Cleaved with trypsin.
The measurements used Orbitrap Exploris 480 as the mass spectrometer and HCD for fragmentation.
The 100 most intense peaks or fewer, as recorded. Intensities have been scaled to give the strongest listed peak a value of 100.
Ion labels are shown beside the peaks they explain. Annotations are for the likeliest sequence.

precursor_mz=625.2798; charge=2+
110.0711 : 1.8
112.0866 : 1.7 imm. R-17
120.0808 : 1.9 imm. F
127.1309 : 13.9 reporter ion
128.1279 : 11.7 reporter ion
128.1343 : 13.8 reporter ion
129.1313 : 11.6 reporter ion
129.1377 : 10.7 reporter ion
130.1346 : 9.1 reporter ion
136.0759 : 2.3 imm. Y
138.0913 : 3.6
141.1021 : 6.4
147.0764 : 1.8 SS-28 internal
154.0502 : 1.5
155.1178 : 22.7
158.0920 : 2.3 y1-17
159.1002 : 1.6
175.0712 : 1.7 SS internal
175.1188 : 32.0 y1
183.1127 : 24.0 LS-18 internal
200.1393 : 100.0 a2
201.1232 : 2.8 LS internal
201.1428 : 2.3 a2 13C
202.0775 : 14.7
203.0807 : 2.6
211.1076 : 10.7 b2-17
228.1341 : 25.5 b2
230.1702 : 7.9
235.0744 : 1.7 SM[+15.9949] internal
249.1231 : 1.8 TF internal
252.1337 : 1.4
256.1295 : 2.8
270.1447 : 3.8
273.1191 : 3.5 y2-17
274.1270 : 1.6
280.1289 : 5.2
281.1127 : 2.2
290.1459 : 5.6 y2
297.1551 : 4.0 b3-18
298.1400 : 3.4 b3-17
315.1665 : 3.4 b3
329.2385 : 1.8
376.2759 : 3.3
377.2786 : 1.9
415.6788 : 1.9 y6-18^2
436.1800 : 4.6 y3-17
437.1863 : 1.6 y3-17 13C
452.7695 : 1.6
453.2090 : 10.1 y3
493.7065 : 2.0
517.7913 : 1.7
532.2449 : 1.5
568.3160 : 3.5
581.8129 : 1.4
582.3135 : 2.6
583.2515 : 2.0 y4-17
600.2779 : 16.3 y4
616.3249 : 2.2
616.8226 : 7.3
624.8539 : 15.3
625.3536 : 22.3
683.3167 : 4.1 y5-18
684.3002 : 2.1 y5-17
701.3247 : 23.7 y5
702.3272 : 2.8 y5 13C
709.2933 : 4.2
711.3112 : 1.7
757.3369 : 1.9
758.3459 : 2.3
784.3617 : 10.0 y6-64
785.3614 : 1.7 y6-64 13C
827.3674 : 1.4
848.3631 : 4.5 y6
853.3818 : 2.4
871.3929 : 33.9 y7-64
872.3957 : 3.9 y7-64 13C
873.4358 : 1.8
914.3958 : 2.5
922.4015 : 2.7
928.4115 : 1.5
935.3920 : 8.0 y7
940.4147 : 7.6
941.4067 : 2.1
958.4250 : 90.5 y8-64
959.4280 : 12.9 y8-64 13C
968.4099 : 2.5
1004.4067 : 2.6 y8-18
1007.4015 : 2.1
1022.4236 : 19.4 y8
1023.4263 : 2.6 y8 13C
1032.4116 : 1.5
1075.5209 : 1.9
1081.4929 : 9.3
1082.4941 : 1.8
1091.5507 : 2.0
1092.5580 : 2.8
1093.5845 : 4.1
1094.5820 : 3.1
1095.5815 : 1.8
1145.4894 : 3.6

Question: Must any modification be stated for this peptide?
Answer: Yes, record oxidation on M5.

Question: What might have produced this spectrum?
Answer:
#1 NLSSM[+15.9949]TFYDR | 0.99